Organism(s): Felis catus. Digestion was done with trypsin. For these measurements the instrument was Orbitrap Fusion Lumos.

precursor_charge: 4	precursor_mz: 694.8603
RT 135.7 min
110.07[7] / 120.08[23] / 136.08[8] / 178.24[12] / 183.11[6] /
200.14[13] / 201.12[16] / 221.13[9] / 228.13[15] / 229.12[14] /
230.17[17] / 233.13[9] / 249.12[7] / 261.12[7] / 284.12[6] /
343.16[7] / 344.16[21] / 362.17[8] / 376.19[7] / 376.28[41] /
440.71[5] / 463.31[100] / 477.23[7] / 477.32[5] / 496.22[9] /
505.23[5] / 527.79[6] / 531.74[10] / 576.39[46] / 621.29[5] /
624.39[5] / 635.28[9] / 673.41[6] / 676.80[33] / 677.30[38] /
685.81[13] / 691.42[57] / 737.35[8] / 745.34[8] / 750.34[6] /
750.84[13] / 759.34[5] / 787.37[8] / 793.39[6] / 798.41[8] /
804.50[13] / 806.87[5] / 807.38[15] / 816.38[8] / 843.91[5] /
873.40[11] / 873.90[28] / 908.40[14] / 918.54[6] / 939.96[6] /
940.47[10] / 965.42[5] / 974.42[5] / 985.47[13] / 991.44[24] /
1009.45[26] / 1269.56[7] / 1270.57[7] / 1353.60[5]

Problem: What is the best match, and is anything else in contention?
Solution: NLQHHDYTPYTFLDLNLDLSK[TMT6plex]
Est. probability: 99%
Runners-up: none close

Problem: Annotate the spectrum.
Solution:
mz,ion
110.07,H immonium
120.08,F immonium
136.08,Y immonium
183.11,LS-H2O internal
200.14,a2
201.12,LS internal
221.13,TF-CO internal
228.13,b2
229.12,LD internal
230.17,tag ion
233.13,PY-CO internal
249.12,TF internal
261.12,PY internal
343.16,DLN internal
344.16,YTP-H2O internal
362.17,YTP internal
376.19,FLD internal
376.28,y1
463.31,y2
477.23,TFLD internal
496.22,b8-H2O^2
505.23,b8^2
576.39,y3
635.28,b10^2
673.41,y4-H2O
676.80,b11-H2O^2
677.30,b11-H2O^2 13C
685.81,b11^2
691.42,y4
737.35,PYTFLD internal
745.34,b6
750.34,b12-H2O^2
759.34,b12^2
804.50,y5
806.87,b13-H2O^2
807.38,b13-NH3^2
873.40,b14^2
908.40,b7
918.54,y6
991.44,b8-H2O
1009.45,b8
1269.56,b10
1270.57,b10 13C

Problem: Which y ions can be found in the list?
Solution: y1, y2, y3, y4, y5 and y6.

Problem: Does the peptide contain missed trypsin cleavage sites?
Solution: The peptide contains none.

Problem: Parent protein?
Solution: NADH dehydrogenase [ubiquinone] flavoprotein 3, mitochondrial (NDUFV3, A0ABI7ZLT0), residues 410 to 430.

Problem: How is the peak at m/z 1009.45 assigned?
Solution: That peak, m/z 1009.45, is b8: the first 8 residues (NLQHHDYT), charge 1+.